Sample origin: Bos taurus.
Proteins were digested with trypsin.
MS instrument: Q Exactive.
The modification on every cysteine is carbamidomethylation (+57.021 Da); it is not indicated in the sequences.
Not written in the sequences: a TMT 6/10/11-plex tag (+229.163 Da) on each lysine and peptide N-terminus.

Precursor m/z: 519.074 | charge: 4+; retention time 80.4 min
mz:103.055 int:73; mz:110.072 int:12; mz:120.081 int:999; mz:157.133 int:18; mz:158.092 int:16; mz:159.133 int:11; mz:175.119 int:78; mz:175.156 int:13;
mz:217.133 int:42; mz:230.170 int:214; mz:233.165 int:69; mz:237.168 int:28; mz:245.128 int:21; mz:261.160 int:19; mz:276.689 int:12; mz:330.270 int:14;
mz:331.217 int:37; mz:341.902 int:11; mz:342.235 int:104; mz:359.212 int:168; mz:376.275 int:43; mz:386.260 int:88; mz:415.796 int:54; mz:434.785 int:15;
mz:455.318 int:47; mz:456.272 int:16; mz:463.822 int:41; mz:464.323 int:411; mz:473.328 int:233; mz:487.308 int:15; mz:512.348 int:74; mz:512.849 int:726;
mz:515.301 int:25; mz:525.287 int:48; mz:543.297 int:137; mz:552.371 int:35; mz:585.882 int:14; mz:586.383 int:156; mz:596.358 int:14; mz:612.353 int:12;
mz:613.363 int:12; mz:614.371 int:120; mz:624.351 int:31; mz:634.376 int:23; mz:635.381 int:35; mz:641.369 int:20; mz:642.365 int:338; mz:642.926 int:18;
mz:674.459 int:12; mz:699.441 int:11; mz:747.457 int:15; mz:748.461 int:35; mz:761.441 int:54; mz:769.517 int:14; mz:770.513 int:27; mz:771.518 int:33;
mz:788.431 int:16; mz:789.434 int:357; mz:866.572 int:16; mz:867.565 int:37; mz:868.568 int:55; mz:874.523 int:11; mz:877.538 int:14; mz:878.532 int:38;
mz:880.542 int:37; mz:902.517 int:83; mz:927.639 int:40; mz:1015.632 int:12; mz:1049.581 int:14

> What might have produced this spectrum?
EPSVFIFPPKPK - 99%

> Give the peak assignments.
y1 = 376.275 | y2 = 473.328 | y2++ = 237.168 | y3++ = 415.796 | y4 = 927.639 | y4++ = 464.323 | y5++ = 512.849 | y5+++ = 342.235 | y6++ = 586.383 | y7++ = 642.926 | b1 = 359.212 | b3 = 543.297 | b4 = 642.365 | b5 = 789.434 | b6 = 902.517 | b7 = 1049.581 | y2-H2O = 455.318 | b3-H2O = 525.287 | b4-H2O = 624.351 | a1 = 331.217 | a3 = 515.301 | a4 = 614.371 | a5 = 761.441 | a6 = 874.523 | internal FP-CO = 217.133 | internal FI-CO = 233.165 | internal FP = 245.128 | internal FI = 261.160 | internal PPK = 552.371 | internal FPPK = 699.441 | imm F = 120.081 | tag ion = 230.170

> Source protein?
Ig-like domain-containing protein (A0AAA9T0J6), residues 82 to 93 (other genes whose proteins hold it: 1).

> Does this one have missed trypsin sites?
No missed cleavages.

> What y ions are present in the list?
y1, y2, y3, y4, y5, y6 and y7.

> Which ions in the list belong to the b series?
b1, b3, b4, b5, b6 and b7.